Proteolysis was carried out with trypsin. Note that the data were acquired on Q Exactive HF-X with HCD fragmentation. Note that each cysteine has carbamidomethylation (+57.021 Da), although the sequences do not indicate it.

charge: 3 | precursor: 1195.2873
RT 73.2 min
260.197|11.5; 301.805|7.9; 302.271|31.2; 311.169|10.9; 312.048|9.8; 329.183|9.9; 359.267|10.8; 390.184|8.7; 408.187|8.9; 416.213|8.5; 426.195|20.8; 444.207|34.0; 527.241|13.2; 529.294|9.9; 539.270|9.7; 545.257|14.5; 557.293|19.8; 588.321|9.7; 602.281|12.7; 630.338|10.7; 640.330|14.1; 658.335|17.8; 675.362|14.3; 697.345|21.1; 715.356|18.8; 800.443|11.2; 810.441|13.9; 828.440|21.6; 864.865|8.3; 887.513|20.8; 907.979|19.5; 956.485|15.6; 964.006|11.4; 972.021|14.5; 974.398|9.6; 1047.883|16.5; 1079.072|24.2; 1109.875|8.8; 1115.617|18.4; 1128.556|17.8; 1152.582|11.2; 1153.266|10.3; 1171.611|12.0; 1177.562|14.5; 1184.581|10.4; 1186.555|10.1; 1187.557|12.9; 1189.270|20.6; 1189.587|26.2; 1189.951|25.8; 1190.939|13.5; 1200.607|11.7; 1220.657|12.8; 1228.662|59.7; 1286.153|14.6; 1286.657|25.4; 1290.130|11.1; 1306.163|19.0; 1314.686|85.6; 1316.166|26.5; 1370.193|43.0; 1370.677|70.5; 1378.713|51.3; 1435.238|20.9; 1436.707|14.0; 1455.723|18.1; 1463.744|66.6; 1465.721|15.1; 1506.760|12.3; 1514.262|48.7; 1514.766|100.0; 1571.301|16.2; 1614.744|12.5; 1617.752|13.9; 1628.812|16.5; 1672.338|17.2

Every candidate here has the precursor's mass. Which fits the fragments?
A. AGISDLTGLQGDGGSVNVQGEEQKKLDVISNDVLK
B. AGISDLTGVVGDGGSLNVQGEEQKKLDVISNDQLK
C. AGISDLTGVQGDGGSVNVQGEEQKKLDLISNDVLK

Option A.

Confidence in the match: 99%
Annotation: 260.197 = y2, 359.267 = y3, 588.321 = y5, 675.362 = y6, 887.513 = y8, 1115.617 = y10, 907.979 = y16++, 972.021 = y17++, 1171.611 = y21++, 1228.662 = y23++, 1286.153 = y24++, 1314.686 = y25++, 1378.713 = y26++, 1435.238 = y27++, 1463.744 = y28++, 1514.262 = y29++, 329.183 = b4, 444.207 = b5, 557.293 = b6, 658.335 = b7, 715.356 = b8, 828.440 = b9, 956.485 = b10, 1128.556 = b12, 1306.163 = y25-NH3++, 1370.193 = y26-NH3++, 311.169 = b4-H2O, 426.195 = b5-H2O, 539.270 = b6-H2O, 640.330 = b7-H2O, 697.345 = b8-H2O, 810.441 = b9-H2O, 416.213 = a5, 529.294 = a6, 630.338 = a7, 800.443 = a9, 1189.270 = precursor-H2O+++, 1189.587 = precursor-NH3+++, 1286.657 = y24++ isotope, 1514.766 = y29++ isotope